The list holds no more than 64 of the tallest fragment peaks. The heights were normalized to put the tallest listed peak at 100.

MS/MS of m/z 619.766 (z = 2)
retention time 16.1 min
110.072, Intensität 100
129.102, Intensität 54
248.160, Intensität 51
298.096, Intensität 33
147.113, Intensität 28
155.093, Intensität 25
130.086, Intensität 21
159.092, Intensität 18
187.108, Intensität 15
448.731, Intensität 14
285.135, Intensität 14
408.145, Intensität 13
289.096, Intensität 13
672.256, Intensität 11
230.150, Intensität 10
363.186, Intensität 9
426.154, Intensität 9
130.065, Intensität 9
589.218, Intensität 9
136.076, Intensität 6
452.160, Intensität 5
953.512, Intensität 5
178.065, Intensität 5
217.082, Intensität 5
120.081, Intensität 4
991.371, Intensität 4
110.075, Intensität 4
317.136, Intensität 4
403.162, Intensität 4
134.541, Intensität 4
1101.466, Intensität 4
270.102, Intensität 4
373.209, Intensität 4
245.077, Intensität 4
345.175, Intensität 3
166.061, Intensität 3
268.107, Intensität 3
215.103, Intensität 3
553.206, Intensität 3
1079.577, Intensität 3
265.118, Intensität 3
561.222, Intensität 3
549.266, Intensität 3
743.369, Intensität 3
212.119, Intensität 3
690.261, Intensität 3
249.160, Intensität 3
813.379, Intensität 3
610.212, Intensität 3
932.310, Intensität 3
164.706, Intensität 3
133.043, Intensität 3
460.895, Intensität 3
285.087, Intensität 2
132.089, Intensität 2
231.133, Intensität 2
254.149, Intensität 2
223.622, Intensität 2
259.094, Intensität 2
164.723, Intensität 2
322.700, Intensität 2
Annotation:
147.113	y1+ +K
248.160	y2+ +T
363.186	y3+ +D
549.266	y4+ +W
813.379	y6+ +YT
1101.466	y8+ +C(cam)Q
298.096	b2+ +HC(cam)
426.154	b3+ +Q
589.218	b4+ +Y
690.261	b5+ +T
991.371	b7+ +WD
129.102	y1-H2O+
130.086	y1-NH3+
230.150	y2-H2O+
231.133	y2-NH3+
345.175	y3-H2O+
408.145	b3-H2O+
672.256	b5-H2O+
270.102	a2+
561.222	a4+
217.082	internal-DT
265.118	internal-YT
289.096	internal-C(cam)Q
403.162	internal-TWD
452.160	internal-C(cam)QY
553.206	internal-C(cam)QYT
110.072	imm(H)
133.043	imm(C(cam))
136.076	imm(Y)
159.092	imm(W)
Proposed peptides:
* HC(cam)QYTWDTK	99%
Calculated monoisotopic mass: 1237.5186 Da
Intensity explained: 73%
Backbone bonds with an ion: 8 of 8
Protein match: Tyrosyl-DNA phosphodiesterase 2 (Tdp2, Q9JJX7)
Residues: 302-310
Organism: Mus musculus

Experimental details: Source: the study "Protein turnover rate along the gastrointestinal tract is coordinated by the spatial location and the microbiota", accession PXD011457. Species of origin: Mus musculus. The sample: fraction: SAX fraction pH 3. Protease: trypsin. MS2 fragmentation method: HCD.